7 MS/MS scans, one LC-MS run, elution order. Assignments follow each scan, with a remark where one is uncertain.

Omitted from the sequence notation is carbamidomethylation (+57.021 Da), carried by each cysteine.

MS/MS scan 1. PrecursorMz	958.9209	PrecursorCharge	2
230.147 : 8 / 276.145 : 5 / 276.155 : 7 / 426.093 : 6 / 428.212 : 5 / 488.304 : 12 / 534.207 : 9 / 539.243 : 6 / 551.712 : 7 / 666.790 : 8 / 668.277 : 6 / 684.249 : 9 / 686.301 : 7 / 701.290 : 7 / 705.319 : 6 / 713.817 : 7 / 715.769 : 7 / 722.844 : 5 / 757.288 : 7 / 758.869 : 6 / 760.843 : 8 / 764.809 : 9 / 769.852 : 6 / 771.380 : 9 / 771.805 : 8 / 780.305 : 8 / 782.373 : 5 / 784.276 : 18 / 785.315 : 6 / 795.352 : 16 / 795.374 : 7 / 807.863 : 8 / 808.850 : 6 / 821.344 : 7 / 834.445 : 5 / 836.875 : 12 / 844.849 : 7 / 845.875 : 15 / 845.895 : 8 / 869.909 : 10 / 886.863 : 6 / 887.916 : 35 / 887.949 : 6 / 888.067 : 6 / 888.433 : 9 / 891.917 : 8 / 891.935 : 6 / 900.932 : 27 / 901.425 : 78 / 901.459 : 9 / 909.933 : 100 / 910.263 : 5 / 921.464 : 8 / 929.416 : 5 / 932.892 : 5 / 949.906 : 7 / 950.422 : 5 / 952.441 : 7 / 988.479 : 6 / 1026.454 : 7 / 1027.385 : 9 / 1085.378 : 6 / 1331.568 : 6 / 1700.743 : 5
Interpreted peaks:
y(2) +EK: 276.16
y(4) +LV: 488.30
y(13)++: 760.84
b(2) +KT: 230.15
b(6): 784.28
b(8) +KN[+0.9840]: 1027.39
b(13)++: 771.81
b(14)++ +V: 821.34
y(14)-H3PO4++: 795.35
y(15)-H3PO4++: 845.90
b(4)-H3PO4: 428.21
b(6)-H3PO4: 686.30
b(8)-H3PO4: 929.42
b(9)-NH3++: 534.21
b(12)-H3PO4: 1331.57
b(15)-H3PO4++: 836.88
p-H3PO4++: 909.93
p-H2O++: 949.91
Peptide call: KTS[+79.9663]EEEKN[+0.9840]GSEELVEK (confidence 0.70)

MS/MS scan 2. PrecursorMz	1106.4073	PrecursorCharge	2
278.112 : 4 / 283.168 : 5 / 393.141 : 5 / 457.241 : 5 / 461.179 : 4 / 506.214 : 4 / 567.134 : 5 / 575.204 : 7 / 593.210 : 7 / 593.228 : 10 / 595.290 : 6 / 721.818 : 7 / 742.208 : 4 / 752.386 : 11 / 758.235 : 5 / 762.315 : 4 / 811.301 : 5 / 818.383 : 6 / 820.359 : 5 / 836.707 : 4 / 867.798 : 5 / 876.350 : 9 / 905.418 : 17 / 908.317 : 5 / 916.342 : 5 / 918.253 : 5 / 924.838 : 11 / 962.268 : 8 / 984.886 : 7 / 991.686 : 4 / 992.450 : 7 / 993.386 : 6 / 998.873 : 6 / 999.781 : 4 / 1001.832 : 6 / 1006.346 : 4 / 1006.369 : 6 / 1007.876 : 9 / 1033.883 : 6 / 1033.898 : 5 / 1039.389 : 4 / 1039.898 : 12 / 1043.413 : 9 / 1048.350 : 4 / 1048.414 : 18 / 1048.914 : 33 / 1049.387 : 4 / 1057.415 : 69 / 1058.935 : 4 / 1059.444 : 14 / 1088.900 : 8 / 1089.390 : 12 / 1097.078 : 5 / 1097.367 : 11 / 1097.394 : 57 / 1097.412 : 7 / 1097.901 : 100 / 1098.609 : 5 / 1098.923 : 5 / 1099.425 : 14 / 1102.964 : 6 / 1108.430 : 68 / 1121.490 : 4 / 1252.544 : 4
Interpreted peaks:
y(5): 457.24
y(8) +SHH: 818.38
y(9) +S: 905.42
y(10) +S: 992.45
y(11) +E: 1121.49
y(17)++: 924.84
y(18)++ +Y: 1006.37
b(5): 593.23
b(8) +S[+79.9663]SD: 962.27
y(17)-NH3++: 916.34
b(5)-H2O: 575.20
b(6)-H2O: 742.21
p-H3PO4++: 1057.42
p-H2O++: 1097.41
p-NH3++: 1097.90
internal-YND: 393.14
Peptide call: EAYNDS[+79.9663]SDEESSSHHGPGVQ (confidence 0.70); or EAYNDSS[+79.9663]DEESSSHHGPGVQ (confidence 0.20)
Positional isomers that this scan does not fully resolve.
Protein: DnaJ homolog subfamily A member 2 (DNAJA2, O60884)
Taxon: Homo sapiens

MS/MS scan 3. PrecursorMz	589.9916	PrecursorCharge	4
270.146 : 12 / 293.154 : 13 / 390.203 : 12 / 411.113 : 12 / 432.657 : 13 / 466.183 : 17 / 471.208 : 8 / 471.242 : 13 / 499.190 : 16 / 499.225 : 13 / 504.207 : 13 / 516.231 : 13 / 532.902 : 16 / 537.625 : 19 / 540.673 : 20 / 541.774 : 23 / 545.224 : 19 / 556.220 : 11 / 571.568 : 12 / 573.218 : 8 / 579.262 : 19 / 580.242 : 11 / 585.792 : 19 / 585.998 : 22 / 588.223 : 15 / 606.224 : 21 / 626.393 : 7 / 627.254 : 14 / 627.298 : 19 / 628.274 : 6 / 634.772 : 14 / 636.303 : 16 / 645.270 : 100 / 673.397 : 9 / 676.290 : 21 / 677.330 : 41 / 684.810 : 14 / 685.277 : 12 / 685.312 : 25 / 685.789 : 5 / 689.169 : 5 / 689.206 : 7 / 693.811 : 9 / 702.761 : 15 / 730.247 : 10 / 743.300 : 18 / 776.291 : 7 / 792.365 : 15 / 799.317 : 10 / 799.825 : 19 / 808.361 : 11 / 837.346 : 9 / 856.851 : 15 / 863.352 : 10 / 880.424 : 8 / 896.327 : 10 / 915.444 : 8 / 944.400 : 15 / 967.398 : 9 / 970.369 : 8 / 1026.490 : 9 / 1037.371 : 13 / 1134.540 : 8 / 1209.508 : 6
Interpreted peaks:
y(5): 677.33
y(7) +TH: 915.44
y(10)++ +S[+79.9663]SV: 634.77
y(14)++: 856.85
y(14)+++: 571.57
b(4): 516.23
b(5) +E: 645.27
b(9)++: 545.22
y(2)-NH3: 293.15
y(10)-H3PO4++: 585.79
y(11)-H3PO4++: 636.30
y(11)-H2O++: 676.29
y(12)-H3PO4++: 693.81
y(13)-H2O++: 799.32
y(13)-NH3++: 799.83
b(5)-H2O: 627.25
b(8)-H2O: 970.37
Peptide call: KEEEEPMDTS[+79.9663]SVTHTEHYK (confidence 0.45); or KEEEEPMDTSS[+79.9663]VTHTEHYK (confidence 0.30)
Positional isomers that this scan does not fully resolve.

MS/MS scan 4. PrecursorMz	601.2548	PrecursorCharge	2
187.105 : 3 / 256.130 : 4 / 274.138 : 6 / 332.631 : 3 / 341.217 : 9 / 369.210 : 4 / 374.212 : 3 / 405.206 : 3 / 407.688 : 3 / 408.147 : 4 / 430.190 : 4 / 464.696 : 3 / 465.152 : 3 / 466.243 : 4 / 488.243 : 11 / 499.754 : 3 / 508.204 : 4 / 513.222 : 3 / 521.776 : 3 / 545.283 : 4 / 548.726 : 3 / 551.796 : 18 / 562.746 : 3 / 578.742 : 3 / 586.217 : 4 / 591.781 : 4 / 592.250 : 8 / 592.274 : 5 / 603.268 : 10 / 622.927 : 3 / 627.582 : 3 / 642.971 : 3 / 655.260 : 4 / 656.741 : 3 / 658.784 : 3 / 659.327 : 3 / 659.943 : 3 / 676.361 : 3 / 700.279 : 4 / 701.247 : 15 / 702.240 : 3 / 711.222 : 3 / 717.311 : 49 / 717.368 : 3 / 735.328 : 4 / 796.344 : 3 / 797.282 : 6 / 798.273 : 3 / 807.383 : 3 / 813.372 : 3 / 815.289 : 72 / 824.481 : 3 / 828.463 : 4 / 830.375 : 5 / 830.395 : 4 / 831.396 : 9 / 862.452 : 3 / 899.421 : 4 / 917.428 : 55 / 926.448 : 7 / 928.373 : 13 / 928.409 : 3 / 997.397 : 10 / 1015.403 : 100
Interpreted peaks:
y(3) +ETR: 405.21
y(4) +T[+79.9663]: 586.22
y(5) +D: 701.25
y(6) +N: 815.29
y(6)++: 408.15
y(7) +L: 928.37
y(7)++: 464.70
y(8) +S: 1015.40
y(8)++: 508.20
b(2) +SV: 187.11
b(3) +S: 274.14
y(4)-H3PO4: 488.24
y(5)-H3PO4: 603.27
y(6)-H3PO4: 717.31
y(6)-H2O: 797.28
y(6)-NH3: 798.27
y(7)-H3PO4: 830.40
y(8)-H3PO4: 917.43
y(8)-H2O: 997.40
y(9)-H2O++: 548.73
b(3)-H2O: 256.13
b(4)-H2O: 369.21
p-H2O++: 592.25
internal-SLND: 430.19
Peptide call: SVSLNDT[+79.9663]ETR (confidence 0.90); or SVSLNDTET[+79.9663]R (confidence 0.05)
Positional isomers that this scan does not fully resolve.
Monoisotopic mass: 1200.5024 Da
Precursor error: -6.1 ppm
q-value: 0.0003
Protein: Vesicle-associated membrane protein-associated protein A (VAPA, Q9P0L0)
Taxon: Homo sapiens

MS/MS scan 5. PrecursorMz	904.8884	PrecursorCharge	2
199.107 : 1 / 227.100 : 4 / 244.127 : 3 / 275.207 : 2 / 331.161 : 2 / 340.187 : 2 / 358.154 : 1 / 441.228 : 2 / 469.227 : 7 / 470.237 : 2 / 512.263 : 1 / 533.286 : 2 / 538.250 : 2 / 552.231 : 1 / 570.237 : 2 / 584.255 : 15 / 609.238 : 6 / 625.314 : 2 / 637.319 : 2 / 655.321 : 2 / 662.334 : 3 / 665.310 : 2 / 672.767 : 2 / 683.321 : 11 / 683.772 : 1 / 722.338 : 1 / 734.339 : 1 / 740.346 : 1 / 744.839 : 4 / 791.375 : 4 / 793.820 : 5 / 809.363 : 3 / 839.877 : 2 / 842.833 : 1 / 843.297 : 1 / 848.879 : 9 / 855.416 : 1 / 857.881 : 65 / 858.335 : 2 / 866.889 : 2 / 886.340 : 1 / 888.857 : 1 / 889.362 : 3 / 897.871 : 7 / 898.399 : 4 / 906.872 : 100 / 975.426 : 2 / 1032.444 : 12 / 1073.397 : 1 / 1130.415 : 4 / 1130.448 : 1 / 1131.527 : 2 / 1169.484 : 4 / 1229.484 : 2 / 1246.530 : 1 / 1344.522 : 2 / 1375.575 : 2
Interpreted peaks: no ion series assigned
Peptide call: not identified

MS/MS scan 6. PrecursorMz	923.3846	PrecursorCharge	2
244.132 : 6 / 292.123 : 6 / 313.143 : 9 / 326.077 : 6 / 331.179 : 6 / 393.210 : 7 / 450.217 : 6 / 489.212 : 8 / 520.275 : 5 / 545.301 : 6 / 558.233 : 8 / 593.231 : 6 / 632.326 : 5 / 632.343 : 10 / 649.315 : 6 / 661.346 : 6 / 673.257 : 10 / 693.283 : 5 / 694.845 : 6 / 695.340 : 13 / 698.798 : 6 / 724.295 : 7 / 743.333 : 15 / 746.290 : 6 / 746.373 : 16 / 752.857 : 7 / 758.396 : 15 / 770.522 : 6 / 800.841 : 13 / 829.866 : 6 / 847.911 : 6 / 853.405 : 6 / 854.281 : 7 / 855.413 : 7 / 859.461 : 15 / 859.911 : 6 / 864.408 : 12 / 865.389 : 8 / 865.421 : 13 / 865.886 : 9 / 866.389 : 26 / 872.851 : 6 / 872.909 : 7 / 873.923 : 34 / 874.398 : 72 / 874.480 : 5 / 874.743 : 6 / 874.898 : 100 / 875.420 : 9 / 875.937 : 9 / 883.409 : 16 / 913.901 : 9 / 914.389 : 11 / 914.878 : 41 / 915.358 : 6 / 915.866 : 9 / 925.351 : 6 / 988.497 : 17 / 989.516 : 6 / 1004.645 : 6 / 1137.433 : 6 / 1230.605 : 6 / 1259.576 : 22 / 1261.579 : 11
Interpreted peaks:
y(5): 545.30
y(6) +S: 632.34
y(7) +N: 746.37
y(8) +L: 859.46
y(9) +E: 988.50
y(13)++: 743.33
y(14)++ +D: 800.84
b(4): 489.21
y(12)-H3PO4: 1259.58
b(5)-H3PO4: 558.23
b(6)-H3PO4: 673.26
p-H3PO4++: 874.40
p-H2O++: 914.39
p-NH3++: 914.88
p-H3PO4++ iso1: 874.90
Peptide call: NMDKS[+79.9663]DSELNSEVAAR (confidence 0.70); or NMDKSDS[+79.9663]ELNSEVAAR (confidence 0.30)
Positional isomers that this scan does not fully resolve.
Protein: Plasma membrane ascorbate-dependent reductase CYBRD1 (CYBRD1, Q53TN4)
Taxon: Homo sapiens

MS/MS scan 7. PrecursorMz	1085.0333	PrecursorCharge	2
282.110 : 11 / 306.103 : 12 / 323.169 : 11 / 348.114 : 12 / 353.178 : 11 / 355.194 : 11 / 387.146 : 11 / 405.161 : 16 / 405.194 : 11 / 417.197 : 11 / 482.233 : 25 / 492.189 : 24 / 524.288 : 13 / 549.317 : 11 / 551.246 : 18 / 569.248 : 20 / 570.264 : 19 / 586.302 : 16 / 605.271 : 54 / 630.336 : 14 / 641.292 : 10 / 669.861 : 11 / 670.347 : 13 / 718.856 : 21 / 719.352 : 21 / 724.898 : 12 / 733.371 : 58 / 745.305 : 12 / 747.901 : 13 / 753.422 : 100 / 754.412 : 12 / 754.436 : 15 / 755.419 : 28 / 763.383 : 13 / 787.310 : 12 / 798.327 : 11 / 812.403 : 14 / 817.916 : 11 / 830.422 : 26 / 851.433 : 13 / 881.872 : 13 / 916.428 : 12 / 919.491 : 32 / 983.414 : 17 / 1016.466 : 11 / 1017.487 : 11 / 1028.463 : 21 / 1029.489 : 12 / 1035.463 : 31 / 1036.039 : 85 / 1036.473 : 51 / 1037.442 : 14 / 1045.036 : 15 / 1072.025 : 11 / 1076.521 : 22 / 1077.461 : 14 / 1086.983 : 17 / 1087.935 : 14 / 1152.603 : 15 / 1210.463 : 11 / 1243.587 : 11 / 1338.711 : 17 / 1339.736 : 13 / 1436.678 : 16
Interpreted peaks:
y(7): 753.42
y(9) +PS[+79.9663]: 1017.49
y(13): 1436.68
y(13)++: 718.86
b(6): 605.27
b(7) +K: 733.37
b(8) +P: 830.42
b(11) +PPQ: 1152.60
y(9)-H3PO4: 919.49
y(10)-H3PO4++: 524.29
y(13)-H3PO4: 1338.71
y(13)-H3PO4++: 669.86
y(15)-NH3++: 817.92
b(8)-H2O: 812.40
p-H3PO4++: 1036.04
p-NH3++: 1076.52
internal-PPQ: 323.17
internal-STSE: 405.16
y(13)++ iso1: 719.35
Peptide call: LSTSESKPPPQPS[+79.9663]PPTSPVR (confidence 0.75)

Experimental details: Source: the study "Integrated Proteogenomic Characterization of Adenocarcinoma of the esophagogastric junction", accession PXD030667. The sample is from Homo sapiens. enzyme=trypsin. The measurements were made on autoflex.